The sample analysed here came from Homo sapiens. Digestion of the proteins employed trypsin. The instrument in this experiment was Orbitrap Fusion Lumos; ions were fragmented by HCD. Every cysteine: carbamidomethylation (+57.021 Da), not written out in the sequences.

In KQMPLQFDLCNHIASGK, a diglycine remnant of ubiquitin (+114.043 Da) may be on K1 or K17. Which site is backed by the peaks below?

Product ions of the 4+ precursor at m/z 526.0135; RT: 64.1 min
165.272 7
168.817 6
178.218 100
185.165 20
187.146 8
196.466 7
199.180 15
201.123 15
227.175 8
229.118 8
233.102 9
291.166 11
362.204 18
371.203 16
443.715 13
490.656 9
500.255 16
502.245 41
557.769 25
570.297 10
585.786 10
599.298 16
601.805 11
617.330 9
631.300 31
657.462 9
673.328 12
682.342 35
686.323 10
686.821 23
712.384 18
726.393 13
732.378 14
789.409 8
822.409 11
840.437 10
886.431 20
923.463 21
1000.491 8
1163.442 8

The signal assigned to b3 at 502.245, y10++ at 557.769 and y8 at 886.431 is compatible with K1 and not with K17. Modification site K1, peptide K(gg)QMPLQFDLCNHIASGK.

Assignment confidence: almost certain
Labelled peaks:
m/z 291.17: y3
m/z 362.20: y4
m/z 726.39: y7
m/z 886.43: y8
m/z 443.72: y8++
m/z 500.26: y9++
m/z 557.77: y10++
m/z 631.30: y11++
m/z 371.20: b2
m/z 502.25: b3
m/z 599.30: b4
m/z 712.38: b5
m/z 840.44: b6
m/z 686.32: y12-H2O++
m/z 686.82: y12-NH3++
m/z 201.12: internal-DL-CO
m/z 229.12: internal-DL